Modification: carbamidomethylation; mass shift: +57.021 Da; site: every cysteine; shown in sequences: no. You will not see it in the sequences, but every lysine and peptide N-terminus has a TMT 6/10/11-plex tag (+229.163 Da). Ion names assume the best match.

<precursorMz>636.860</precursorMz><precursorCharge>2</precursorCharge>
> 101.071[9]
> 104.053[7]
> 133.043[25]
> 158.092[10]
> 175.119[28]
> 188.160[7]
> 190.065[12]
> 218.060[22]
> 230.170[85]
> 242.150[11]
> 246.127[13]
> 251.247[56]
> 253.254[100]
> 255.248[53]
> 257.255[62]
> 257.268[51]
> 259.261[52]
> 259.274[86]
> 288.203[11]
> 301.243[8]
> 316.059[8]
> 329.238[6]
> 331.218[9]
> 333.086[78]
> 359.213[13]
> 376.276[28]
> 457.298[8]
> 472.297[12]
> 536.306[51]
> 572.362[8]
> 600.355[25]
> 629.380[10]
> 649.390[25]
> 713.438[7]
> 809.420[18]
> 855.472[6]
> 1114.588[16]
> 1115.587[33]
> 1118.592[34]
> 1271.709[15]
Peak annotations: 101.071 (Q immonium), 158.092 (y1-NH3+), 175.119 (y1+), 230.170 (whole tag), 331.218 (a1+), 359.213 (b1+), 472.297 (b2+), 572.362 (a3+), 600.355 (b3+), 713.438 (b4+)
Ranked matches: {"ELQIQQER": 0.90}
Modified residues: only the fixed ones; Molecular formula: C51[13C]4H94N15[15N]O18; Explained intensity: 18%; Backbone bonds with an ion: 5 of 7; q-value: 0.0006; Observed mass: 1271.705 Da; Order not shown by the fragments: Q5-E7

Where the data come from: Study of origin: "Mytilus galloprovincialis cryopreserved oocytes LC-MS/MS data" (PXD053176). The specimen is from Mytilus galloprovincialis. Recorded for this sample: material: oocytes; multiplexed conditions: seawater control, DMSO 1.5 M, ethylene glycol 1.5 M, each cryoprotectant with flash freezing or monitored slow freezing; fraction: 2. Digestion was done with trypsin. The instrument was LTQ Orbitrap Elite.